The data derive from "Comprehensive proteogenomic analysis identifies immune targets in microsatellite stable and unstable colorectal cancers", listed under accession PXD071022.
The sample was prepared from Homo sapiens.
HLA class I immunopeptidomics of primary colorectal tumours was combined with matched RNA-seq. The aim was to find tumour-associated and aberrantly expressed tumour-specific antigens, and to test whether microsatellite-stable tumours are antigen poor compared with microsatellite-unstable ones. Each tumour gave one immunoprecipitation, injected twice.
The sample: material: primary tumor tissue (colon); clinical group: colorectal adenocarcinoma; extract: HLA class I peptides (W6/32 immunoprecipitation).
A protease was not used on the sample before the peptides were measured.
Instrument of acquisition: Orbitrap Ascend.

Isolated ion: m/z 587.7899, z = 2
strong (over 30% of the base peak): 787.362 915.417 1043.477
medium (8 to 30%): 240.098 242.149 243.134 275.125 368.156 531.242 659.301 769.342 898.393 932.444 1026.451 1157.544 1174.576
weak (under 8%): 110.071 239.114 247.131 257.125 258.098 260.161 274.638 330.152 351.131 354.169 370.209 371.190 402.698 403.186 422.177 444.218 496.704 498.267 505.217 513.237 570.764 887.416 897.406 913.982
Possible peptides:
1) HHQQQQQQI (99%)
Modifications: none
Calculated mass: 1173.5639 Da
Intensity explained: 81%
Bonds covered: 7 of 8
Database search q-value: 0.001
Protein's organism: Homo sapiens
Fragment annotation: {"260.161": "y_2", "275.125": "b_2", "403.186": "b_3", "531.242": "b_4", "659.301": "b_5", "330.152": "b_5++", "787.362": "b_6", "915.417": "b_7", "1043.477": "b_8", "242.149": "y_2-H2O", "243.134": "y_2-NH3", "370.209": "y_3-H2O", "371.190": "y_3-NH3", "498.267": "y_4-H2O", "513.237": "b_4-H2O", "769.342": "b_6-H2O", "897.406": "b_7-H2O", "898.393": "b_7-NH3", "1026.451": "b_8-NH3", "247.131": "a_2", "1174.576": "p", "257.125": "internal-QQ", "110.071": "imm(H)"}